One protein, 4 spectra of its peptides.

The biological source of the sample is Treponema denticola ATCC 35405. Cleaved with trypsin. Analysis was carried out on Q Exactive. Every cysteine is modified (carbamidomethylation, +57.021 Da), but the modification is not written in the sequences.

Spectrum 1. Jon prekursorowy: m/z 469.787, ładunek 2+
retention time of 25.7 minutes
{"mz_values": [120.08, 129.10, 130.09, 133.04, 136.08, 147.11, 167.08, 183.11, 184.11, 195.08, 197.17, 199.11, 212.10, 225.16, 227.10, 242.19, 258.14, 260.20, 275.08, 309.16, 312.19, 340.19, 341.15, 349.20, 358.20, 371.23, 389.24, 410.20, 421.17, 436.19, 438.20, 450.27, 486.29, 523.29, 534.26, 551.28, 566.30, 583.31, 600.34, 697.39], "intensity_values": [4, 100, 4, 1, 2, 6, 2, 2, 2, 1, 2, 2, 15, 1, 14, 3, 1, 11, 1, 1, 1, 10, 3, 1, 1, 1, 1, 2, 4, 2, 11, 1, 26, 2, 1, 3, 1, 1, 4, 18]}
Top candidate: IKPNPEIK
Match confidence: 99%
Assigned peaks:
- y1-H2O, 129.10
- y4, 486.29
- y6, 697.39
- y2, 260.20
- internal PNPE, 438.20
- internal PEI, 340.19
- y1, 147.11
- y1-NH3, 130.09
- y5, 600.34
- internal PNPEI, 551.28
- b2, 242.19
- internal NPE, 341.15
- b2-NH3, 225.16
- y3-H2O, 371.23
- internal PNP, 309.16
- y3, 389.24
- y6++, 349.20
- y5-NH3, 583.31

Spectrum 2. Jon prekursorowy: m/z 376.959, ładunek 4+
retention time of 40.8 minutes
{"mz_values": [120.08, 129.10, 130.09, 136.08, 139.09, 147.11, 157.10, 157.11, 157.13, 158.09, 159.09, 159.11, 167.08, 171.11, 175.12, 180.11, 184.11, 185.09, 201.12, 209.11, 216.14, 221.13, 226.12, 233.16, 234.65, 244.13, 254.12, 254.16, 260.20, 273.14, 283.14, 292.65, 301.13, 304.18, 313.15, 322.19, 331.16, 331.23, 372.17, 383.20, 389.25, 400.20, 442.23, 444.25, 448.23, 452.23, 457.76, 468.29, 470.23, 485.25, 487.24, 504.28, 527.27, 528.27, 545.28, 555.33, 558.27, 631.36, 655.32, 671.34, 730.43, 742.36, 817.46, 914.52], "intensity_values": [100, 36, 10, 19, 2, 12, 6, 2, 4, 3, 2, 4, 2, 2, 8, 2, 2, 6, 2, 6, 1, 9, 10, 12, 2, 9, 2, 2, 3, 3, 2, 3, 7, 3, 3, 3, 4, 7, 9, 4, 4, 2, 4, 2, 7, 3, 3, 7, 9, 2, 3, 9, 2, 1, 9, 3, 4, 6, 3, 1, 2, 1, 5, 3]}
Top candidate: FIDKSPSVYHAIK
Match confidence: 99%
Assigned peaks:
- imm(F), 120.08
- y1-H2O, 129.10
- imm(Y), 136.08
- a2, 233.16
- y1, 147.11
- y1-NH3, 130.09
- b4, 504.28
- internal YHA, 372.17
- b4-NH3++, 244.13
- internal YH, 301.13
- y3, 331.23
- y4, 468.29
- y5, 631.36
- internal SP-CO, 157.10
- internal SP, 185.09
- y7, 817.46
- internal DKS, 331.16
- y2, 260.20
- internal DKS-H2O, 313.15
- internal HAI, 322.19
- internal PSVYHA, 655.32
- y8, 914.52
- y8++, 457.76
- internal IDKS, 444.25
- internal YHAI, 485.25
- y4++, 234.65
- y6, 730.43
- internal SP-H2O, 167.08
- b6-NH3, 671.34
- internal KS, 216.14
Likely co-fragmented peptide: RPESLPSWR (3+, m/z 376.54): y1 175.12, b2 254.16, b3 383.20, y3 448.23, b4 470.23, y4 545.28

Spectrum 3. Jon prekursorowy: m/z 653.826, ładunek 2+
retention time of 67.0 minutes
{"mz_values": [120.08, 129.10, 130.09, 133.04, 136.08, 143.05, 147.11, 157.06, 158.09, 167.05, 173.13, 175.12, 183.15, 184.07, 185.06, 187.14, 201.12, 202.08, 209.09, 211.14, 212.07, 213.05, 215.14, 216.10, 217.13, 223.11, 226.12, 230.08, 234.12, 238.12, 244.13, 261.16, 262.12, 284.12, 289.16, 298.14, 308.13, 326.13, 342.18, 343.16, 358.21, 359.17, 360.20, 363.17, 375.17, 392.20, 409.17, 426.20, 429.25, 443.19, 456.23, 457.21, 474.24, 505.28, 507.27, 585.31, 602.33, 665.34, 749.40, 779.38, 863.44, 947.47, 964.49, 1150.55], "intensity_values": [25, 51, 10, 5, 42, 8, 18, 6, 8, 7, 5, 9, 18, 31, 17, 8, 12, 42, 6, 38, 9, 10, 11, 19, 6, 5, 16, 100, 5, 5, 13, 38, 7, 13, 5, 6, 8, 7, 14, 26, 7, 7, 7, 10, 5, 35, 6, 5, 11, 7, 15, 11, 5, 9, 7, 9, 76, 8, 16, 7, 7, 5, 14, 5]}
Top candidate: NDITNFPLMNK
Match confidence: 99%
Assigned peaks:
- b2, 230.08
- y5, 602.33
- y1-H2O, 129.10
- a2, 202.08
- y2, 261.16
- internal PL, 211.14
- y3, 392.20
- b3, 343.16
- imm(F), 120.08
- internal TN, 216.10
- y1, 147.11
- internal PL-CO, 183.15
- y6, 749.40
- internal PLMN, 456.23
- y8, 964.49
- internal PLM, 342.18
- y2-NH3, 244.13
- internal IT, 215.14
- b2-NH3, 213.05
- y1-NH3, 130.09
- internal TNF, 363.17
- b2-H2O, 212.07
- y4, 505.28
- y5-NH3, 585.31
- internal IT-CO, 187.14
- internal FPL, 358.21
- internal NF, 262.12
- b3-NH3, 326.13
- internal NFP, 359.17
- y7, 863.44
- internal NF-CO, 234.12
- y3-NH3, 375.17
- b4-H2O, 426.20
- y8-NH3, 947.47
- y8-NH3++, 474.24

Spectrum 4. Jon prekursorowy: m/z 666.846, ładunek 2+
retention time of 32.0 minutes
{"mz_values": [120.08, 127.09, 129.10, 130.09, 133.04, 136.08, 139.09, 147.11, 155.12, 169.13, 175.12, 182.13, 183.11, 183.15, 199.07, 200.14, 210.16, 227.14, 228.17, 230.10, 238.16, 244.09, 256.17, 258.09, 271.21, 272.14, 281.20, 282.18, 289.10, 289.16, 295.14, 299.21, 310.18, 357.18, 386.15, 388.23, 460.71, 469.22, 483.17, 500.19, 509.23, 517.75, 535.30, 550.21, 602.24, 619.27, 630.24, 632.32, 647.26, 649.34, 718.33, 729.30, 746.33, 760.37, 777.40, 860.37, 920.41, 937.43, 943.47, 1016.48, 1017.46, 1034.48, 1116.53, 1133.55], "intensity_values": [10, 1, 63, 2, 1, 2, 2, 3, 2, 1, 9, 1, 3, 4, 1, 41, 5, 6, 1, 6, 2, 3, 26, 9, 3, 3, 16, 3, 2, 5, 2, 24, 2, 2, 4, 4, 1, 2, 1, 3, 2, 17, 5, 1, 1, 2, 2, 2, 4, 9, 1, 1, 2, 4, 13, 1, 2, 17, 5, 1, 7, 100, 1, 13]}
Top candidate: AKVPCQNFVNR
Match confidence: 99%
Assigned peaks:
- y8, 1034.48
- b2, 200.14
- b3, 299.21
- y7, 937.43
- y8++, 517.75
- b3-H2O, 281.20
- y9, 1133.55
- y6, 777.40
- imm(F), 120.08
- internal PC, 258.09
- y5, 649.34
- y1, 175.12
- y8-NH3, 1017.46
- internal PC-CO, 230.10
- y4, 535.30
- y2, 289.16
- internal PCQ, 386.15
- internal PCQNF, 647.26
- y6-NH3, 760.37
- y3, 388.23
- b2-NH3, 183.11
- internal PCQN, 500.19
- y2-NH3, 272.14
- b3-NH3, 282.18
- a3, 271.21
- y7++, 469.22
- y8-NH3++, 509.23
- y5-NH3, 632.32
- internal PCQNFV, 746.33
- y7-NH3, 920.41
- internal CQ, 289.10
- internal CQNF, 550.21
- imm(C(cam)), 133.04
- y7-NH3++, 460.71
- y9-NH3, 1116.53
- internal KV, 228.17
- b2-H2O, 182.13

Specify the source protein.
M18 family aminopeptidase (TDE_0829, Q73PH0).

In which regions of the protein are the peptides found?
FIDKSPSVYHAIK (10-22), IKPNPEIK (88-95), NDITNFPLMNK (326-336), AKVPCQNFVNR (365-375).

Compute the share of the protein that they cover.
Sequence coverage is 10% (43 of 430 residues).